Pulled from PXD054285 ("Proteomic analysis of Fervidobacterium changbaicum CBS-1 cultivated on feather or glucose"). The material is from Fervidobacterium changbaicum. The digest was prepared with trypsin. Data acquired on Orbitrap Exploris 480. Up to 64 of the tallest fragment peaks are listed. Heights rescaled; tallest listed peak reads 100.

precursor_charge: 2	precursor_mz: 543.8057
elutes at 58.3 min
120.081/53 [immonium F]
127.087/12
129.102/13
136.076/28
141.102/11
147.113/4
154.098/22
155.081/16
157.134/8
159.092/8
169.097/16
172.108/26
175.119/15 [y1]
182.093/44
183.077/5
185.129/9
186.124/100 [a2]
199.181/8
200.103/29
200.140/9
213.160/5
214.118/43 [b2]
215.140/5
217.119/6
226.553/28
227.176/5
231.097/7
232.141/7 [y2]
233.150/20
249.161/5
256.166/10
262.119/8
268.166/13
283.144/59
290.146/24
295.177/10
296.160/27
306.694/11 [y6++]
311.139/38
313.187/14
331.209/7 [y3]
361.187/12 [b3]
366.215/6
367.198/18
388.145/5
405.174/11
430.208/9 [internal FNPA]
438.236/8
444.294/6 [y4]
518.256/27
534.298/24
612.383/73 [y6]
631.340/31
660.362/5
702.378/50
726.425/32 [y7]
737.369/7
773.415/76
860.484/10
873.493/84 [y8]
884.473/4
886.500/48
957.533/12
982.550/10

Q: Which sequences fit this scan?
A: NVFNPAIVGR
P(correct): 0.99